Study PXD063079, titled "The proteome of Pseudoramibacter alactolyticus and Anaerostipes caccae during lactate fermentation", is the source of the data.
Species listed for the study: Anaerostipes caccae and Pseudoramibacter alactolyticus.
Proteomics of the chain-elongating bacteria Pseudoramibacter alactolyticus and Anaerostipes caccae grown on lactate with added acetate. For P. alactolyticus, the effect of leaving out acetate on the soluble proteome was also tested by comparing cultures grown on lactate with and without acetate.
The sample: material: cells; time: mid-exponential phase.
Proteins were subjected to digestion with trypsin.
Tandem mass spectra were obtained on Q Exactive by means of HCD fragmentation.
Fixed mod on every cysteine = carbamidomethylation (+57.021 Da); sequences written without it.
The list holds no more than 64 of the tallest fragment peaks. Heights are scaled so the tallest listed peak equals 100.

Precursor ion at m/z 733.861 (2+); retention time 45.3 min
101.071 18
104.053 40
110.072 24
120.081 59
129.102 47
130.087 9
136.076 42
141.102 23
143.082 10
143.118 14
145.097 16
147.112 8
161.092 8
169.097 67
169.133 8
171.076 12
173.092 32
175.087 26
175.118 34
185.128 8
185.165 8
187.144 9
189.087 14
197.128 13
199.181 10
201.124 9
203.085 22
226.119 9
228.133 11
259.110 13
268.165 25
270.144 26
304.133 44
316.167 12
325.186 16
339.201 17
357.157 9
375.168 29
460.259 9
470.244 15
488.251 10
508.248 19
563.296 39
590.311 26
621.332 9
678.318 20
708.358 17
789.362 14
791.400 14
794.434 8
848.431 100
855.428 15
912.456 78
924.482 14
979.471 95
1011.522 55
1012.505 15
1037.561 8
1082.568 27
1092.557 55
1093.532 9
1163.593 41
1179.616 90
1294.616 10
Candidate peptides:
* TAMALMGLDTGVMR (99%)
Modifications: none
Calculated mass: 1465.7091 Da
Bond coverage: 9 of 13
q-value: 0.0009
Measured neutral mass: 1465.707 Da
Assignments:
* 848.43 = y8
* 979.47 = y9
* 1092.56 = y10
* 304.13 = b3
* 1163.59 = y11
* 104.05 = Imm-M
* 563.30 = y5
* 175.12 = y1
* 173.09 = b2
* 375.17 = b4
* 678.32 = y6
* 145.10 = a2
* 470.24 = b5-H2O
* 791.40 = y7
* 316.17 = internal MAL
* 1294.62 = y12
* 488.25 = b5
* 357.16 = b4-H2O
* 460.26 = a5